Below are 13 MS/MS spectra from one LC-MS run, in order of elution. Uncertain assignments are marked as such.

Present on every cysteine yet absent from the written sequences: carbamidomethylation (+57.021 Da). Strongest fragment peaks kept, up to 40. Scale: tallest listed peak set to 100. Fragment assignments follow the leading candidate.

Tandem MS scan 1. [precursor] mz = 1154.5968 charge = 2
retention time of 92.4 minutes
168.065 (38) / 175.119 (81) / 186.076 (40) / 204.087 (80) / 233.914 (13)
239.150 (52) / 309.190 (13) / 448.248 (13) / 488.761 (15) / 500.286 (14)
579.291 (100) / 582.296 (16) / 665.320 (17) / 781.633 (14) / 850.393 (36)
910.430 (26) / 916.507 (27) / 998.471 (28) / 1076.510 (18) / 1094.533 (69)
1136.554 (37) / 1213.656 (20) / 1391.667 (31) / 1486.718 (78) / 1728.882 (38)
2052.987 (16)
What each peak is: 175.119: y1 | 579.291: y5 | 1094.533: y10 | 1391.667: y13 | 916.507: b8 | 1213.656: b11 | 1728.882: b16 | 1076.510: y10-H2O | 239.150: b2-NH3
Peptide: VRPNHQLAPAEGPFVDATTMR as its M+1 isotope (prob. 0.60)

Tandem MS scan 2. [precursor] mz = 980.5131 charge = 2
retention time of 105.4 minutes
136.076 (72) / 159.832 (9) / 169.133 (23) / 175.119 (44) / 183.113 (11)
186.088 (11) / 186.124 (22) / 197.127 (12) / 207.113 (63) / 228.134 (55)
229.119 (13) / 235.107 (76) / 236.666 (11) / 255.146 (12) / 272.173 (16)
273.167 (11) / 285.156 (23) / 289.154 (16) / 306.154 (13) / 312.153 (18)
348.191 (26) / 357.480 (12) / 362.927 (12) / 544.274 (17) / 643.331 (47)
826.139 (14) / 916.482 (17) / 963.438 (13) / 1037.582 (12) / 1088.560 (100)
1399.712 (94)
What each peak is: 175.119: y1 | 643.331: y5 | 1088.560: y9 | 1399.712: y12 | 235.107: b2 | 348.191: b3 | 544.274: b5-NH3 | 207.113: a2 | 169.133: int. VP-CO | 197.127: int. VP | 228.134: int. IN | 306.154: int. PAH | 312.153: int. PVD | 136.076: immonium Y
Peptide: AYINVPVDGPYKPAHYR (prob. 0.90)

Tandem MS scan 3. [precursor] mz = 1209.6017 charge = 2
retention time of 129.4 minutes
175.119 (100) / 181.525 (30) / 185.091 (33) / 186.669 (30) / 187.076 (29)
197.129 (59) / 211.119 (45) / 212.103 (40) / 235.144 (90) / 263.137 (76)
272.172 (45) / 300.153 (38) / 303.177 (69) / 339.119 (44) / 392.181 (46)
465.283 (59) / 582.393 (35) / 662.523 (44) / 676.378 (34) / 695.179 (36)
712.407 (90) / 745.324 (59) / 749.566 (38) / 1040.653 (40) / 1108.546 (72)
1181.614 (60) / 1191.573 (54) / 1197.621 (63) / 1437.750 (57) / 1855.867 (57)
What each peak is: 175.119: y1 | 303.177: y3 | 712.407: y8 | 1197.621: y13 | 263.137: b2 | 392.181: b3 | 235.144: a2 | 300.153: int. EVA
Peptide: YVEVALGEQDDGDELAGPLAAGAR as its M+2 isotope (prob. 0.80); else YVEVALGEQ[+0.9840]DDGDELAGPLAAGAR as its M+1 isotope (prob. 0.05)

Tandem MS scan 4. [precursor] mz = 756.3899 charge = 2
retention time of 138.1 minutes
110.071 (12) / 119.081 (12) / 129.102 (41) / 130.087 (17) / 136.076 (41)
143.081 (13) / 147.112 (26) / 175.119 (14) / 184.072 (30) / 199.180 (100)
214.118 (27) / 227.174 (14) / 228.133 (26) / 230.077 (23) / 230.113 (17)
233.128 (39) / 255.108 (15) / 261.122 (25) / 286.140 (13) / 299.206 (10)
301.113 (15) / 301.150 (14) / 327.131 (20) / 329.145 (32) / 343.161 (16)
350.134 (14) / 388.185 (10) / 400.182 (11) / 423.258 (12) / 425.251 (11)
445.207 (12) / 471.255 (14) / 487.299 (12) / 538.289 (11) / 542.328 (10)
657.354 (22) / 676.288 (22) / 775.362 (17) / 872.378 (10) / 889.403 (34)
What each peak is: 147.112: y1 | 423.258: y3 | 538.289: y4 | 227.174: b2 | 129.102: y1-H2O | 130.087: y1-NH3 | 199.180: a2 | 214.118: int. GGV | 228.133: int. IGG | 286.140: int. VDA | 301.113: int. DAN | 329.145: int. GGVD | 343.161: int. GVDA | 350.134: int. YAD | 400.182: int. VDAN | 136.076: immonium Y
Peptide: LIGGVDANYADYIK (prob. 0.70)

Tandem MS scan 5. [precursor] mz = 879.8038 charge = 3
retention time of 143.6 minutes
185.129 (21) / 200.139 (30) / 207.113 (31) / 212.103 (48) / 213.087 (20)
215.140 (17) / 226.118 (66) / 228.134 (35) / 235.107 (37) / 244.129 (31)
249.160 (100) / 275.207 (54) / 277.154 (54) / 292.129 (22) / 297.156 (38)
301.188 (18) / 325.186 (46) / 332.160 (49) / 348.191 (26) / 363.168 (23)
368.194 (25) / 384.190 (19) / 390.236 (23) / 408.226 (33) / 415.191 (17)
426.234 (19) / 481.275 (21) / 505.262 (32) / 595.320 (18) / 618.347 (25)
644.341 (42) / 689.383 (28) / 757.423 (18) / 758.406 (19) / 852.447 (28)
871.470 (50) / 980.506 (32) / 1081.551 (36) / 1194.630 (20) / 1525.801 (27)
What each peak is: 275.207: y2 | 390.236: y3 | 505.262: y4 | 618.347: y5 | 689.383: y6 | 852.447: y7 | 980.506: y9 | 1081.551: y10 | 1194.630: y11 | 1525.801: y14 | 277.154: b2 | 348.191: b3 | 644.341: b7 | 757.423: b8 | 871.470: b9 | 244.129: y4-H2O++ | 249.160: a2 | 185.129: int. AI | 200.139: int. IN-CO | 207.113: int. YA-CO | 215.140: int. LT | 226.118: int. QP | 228.134: int. IN | 235.107: int. YA | 292.129: int. GAY | 297.156: int. QPA | 332.160: int. PAY | 363.168: int. GAYA
Peptide: IYAAT[-18.0106]AAINIQPAYLTGAYAIDDKK (prob. 0.85)

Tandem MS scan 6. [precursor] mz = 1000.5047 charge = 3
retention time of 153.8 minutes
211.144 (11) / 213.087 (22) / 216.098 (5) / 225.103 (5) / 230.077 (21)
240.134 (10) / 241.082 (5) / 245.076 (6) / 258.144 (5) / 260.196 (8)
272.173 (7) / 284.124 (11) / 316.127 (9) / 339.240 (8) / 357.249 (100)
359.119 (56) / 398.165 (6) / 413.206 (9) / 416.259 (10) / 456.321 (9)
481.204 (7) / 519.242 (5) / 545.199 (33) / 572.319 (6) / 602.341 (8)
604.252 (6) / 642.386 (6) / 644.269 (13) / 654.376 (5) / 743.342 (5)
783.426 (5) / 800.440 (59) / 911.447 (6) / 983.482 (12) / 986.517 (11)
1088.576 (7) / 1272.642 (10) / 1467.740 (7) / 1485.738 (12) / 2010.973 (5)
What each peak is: 416.259: y4 | 602.341: y5 | 800.440: y7 | 986.517: y8 | 1272.642: y11
Peptide: AVESGTWEKPVTDLPDANTWPTWGALR as its M+2 isotope (prob. 0.60)

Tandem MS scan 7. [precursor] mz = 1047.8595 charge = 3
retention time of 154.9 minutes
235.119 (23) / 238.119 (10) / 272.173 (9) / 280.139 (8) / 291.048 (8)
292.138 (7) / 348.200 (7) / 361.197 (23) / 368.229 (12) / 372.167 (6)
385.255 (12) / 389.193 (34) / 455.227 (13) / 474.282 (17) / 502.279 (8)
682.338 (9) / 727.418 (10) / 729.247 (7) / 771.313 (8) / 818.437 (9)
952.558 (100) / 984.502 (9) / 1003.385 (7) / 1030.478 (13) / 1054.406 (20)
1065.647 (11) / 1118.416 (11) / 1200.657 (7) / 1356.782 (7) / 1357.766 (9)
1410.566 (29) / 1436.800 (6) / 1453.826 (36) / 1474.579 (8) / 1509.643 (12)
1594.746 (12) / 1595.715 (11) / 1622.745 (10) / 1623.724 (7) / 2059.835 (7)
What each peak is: 385.255: y3 | 952.558: y8 | 1065.647: y9 | 1356.782: y12 | 1453.826: y13 | 727.418: y13++ | 368.229: y3-NH3 | 1436.800: y13-NH3 | 292.138: int. GPH | 389.193: int. PGPH | 455.227: int. PTQQ | 502.279: int. PGPHI | 682.338: int. PLDQLD
Peptide: CMACDRPLDQLDVLPGPHIPTQQLPIR as its M+1 isotope (prob. 0.35); else CMACDRPLDQ[+0.9840]LDVLPGPHIPTQQLPIR (prob. 0.25)

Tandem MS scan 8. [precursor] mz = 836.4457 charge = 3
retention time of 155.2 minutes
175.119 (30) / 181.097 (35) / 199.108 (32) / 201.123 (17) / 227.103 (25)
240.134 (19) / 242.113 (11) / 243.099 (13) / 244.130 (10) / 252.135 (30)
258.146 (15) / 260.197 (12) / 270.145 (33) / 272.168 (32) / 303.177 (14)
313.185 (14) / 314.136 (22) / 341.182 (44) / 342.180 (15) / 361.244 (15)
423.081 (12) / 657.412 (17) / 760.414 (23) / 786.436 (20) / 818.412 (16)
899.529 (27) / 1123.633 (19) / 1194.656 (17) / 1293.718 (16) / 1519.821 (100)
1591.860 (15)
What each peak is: 175.119: y1 | 657.412: y7 | 786.436: y8 | 899.529: y9 | 1123.633: y11 | 1194.656: y12 | 1293.718: y13 | 1519.821: y15 | 760.414: y15++ | 341.182: b4-H2O | 181.097: int. PT-H2O | 199.108: int. PT | 201.123: int. IS | 227.103: int. PE | 240.134: int. AAP | 244.130: int. TAA | 252.135: int. PTA-H2O | 258.146: int. GIS | 270.145: int. PTA | 313.185: int. ALGA | 314.136: int. TDP
Peptide: TGISTDPTAAAPEVASHLEALGAGLR as its M+2 isotope (prob. 0.90)

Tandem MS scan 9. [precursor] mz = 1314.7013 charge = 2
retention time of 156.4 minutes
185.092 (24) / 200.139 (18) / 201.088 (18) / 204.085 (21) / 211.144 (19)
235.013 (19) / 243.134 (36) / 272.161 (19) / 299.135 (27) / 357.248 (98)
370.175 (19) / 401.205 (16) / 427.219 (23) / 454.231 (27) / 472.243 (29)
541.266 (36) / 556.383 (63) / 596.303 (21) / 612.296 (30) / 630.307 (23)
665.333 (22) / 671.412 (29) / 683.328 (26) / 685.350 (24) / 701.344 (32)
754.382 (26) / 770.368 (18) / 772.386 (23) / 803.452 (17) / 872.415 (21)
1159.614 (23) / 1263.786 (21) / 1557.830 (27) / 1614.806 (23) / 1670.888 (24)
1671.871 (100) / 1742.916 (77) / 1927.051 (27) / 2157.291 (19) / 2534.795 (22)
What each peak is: 357.248: y3 | 556.383: y5 | 671.412: y6 | 1670.888: y17 | 272.161: b3 | 401.205: b4 | 472.243: b5 | 630.307: b7 | 701.344: b8 | 772.386: b9 | 454.231: b5-H2O | 541.266: b6-H2O | 612.296: b7-H2O | 683.328: b8-H2O | 754.382: b9-H2O | 200.139: int. AK | 201.088: int. EA | 211.144: int. PL | 243.134: int. LE
Peptide: SALEASAAALAGGVALDEAGVMDAKPLK as its M+2 isotope (prob. 0.90)

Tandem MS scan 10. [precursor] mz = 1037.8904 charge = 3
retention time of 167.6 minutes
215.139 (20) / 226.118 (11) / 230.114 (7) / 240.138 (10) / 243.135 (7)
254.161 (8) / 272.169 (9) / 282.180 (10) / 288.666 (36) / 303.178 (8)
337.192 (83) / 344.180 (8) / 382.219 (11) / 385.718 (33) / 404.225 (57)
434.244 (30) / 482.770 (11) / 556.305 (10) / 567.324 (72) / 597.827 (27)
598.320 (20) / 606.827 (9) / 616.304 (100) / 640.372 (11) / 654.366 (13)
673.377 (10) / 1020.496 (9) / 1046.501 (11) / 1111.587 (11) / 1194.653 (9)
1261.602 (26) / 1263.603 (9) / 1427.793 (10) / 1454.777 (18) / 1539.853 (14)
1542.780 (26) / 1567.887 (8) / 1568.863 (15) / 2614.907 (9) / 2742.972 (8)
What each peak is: 303.178: y3 | 404.225: y4 | 616.304: y6 | 1046.501: y10 | 1261.602: y13 | 1542.780: y16 | 254.161: b2 | 382.219: b3 | 240.138: b4++ | 288.666: b5++ | 673.377: b6 | 337.192: b6++ | 385.718: b7++ | 434.244: b8++ | 482.770: b9++ | 556.305: b10++ | 606.827: b11++ | 1454.777: b13 | 597.827: b11-H2O++ | 598.320: b11-NH3++ | 654.366: b12-H2O++ | 215.139: int. TL | 226.118: int. PQ | 230.114: int. TGA | 243.135: int. LE | 282.180: int. LPA | 344.180: int. TLE
Peptide: RPQPPPPPPFTLELPAIGSATLTDPDTGAR as its M+2 isotope (prob. 0.99)

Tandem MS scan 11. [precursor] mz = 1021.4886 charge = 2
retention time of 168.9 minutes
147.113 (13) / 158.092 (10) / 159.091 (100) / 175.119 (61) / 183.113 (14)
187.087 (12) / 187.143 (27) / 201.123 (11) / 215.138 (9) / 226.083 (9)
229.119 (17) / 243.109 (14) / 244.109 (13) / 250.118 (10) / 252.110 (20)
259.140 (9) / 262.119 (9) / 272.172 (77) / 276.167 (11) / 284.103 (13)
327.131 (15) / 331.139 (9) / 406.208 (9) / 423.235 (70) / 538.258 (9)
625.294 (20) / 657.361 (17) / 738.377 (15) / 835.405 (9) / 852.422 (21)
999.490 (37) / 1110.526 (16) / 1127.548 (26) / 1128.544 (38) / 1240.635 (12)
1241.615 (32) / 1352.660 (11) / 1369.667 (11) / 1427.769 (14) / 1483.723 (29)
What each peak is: 175.119: y1 | 276.167: y2 | 423.235: y3 | 538.258: y4 | 625.294: y5 | 738.377: y6 | 852.422: y7 | 999.490: y8 | 1127.548: y9 | 1240.635: y10 | 1369.667: y11 | 1483.723: y12 | 835.405: y13++ | 229.119: b2 | 158.092: y1-NH3 | 259.140: y2-NH3 | 406.208: y3-NH3 | 1110.526: y9-NH3 | 1352.660: y11-NH3 | 201.123: a2 | 244.109: int. GW | 262.119: int. FN | 331.139: int. SGW | 159.091: immonium W
Peptide: LDSGWNQ[+0.9840]IQFNLSDFTR (prob. 0.55); else LDSGWNQIQ[+0.9840]FNLSDFTR (prob. 0.35)

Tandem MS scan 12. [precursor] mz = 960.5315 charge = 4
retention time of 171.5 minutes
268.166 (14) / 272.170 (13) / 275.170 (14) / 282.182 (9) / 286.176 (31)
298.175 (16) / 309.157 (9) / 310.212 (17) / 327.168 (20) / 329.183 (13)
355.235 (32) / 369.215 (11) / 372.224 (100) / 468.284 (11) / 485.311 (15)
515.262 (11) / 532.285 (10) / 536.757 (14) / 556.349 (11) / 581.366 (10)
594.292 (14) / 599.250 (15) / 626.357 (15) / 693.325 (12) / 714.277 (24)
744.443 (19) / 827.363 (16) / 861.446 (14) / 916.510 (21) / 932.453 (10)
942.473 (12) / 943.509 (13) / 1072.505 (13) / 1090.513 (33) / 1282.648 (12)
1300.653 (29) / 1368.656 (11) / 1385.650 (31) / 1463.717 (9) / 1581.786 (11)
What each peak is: 275.170: y3 | 372.224: y4 | 485.311: y5 | 556.349: y6 | 286.176: b3 | 861.446: y17-H2O++ | 268.166: b3-H2O | 468.284: b5-H2O | 581.366: b6-H2O | 282.182: int. ALP | 298.175: int. PVT | 309.157: int. PTQ-H2O | 310.212: int. LPV | 327.168: int. PTQ | 329.183: int. SQL | 355.235: int. QLI | 369.215: int. ISAP
Peptide: TIAVTLPVTSQLIDSTGTVISAPTQQQCASLVALPAGK as its M+2 isotope (prob. 0.55)

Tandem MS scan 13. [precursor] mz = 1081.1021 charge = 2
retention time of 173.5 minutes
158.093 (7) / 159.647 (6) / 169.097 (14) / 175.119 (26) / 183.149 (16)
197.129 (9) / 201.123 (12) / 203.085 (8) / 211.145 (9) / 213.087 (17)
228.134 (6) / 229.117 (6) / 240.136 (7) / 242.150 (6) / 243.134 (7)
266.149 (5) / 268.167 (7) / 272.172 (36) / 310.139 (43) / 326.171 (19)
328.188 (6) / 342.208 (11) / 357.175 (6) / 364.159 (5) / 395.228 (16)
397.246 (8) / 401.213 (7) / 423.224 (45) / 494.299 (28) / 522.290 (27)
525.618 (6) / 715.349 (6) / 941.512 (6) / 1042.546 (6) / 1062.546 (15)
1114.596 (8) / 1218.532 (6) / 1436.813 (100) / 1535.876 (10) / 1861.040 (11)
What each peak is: 175.119: y1 | 272.172: y2 | 401.213: y3 | 941.512: y8 | 1042.546: y9 | 1436.813: y13 | 1535.876: y14 | 1861.040: y17 | 203.085: b2 | 158.093: y1-NH3 | 266.149: int. APP | 310.139: int. PPD | 326.171: int. PDL | 328.188: int. DLV | 423.224: int. PPDL | 522.290: int. PPDLV
Peptide: MAPPDLVPLLATLLGQEEPR as its M+1 isotope (prob. 0.99)

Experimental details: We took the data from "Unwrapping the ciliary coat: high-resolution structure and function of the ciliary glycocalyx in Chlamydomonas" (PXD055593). This one is from Chlamydomonas reinhardtii. Experimental condition: strain: M32; genotype: wild type; material: isolated cilia. Peptides were generated by digestion with trypsin. Acquired on Q Exactive HF with HCD.